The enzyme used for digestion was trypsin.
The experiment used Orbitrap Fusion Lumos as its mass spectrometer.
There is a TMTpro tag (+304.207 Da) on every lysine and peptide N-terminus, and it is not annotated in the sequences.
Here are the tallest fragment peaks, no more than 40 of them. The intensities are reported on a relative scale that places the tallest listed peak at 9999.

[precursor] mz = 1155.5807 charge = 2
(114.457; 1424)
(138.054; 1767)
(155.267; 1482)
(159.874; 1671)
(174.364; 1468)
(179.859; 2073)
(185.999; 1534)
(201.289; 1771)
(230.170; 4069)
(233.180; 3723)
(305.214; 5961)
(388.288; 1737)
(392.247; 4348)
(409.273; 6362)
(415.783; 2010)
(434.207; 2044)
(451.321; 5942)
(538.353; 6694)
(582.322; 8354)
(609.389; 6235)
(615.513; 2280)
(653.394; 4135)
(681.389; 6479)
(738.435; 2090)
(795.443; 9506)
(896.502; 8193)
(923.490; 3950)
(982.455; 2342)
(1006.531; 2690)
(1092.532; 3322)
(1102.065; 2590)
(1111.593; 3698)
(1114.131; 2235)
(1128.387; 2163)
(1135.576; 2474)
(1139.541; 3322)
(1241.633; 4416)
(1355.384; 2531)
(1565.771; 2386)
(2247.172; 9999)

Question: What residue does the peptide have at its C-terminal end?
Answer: That is lysine (K).

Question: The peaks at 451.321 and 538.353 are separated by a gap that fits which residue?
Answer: The gap is 87.032, which matches serine (S), residue mass 87.032.

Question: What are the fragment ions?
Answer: y1+ 451.32; y2+ 538.35; y3+ 609.39; y4+ 738.44; y6+ 896.50; y8+ 1111.59; b1+ 392.25; b2+ 582.32; b3+ 681.39; b5+ 923.49; y12-CH4SO+ 1565.77; b6-CH4SO+ 1006.53; b7-CH4SO+ 1135.58; a3+ 653.39; cleaved tag 305.21

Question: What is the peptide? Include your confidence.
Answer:
1. SW(kyn)VNQM(ox)ESQTGEASK - 0.90

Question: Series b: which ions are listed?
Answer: b1, b2, b3 and b5.

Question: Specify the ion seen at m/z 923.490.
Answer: m/z 923.490 is assigned as b5+, that is, the first 5 residues (SWVNQ), charge 1+.

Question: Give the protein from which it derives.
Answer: Ras GTPase-activating-like protein IQGAP1 (Iqgap1, Q9JKF1), residues 1097 to 1111.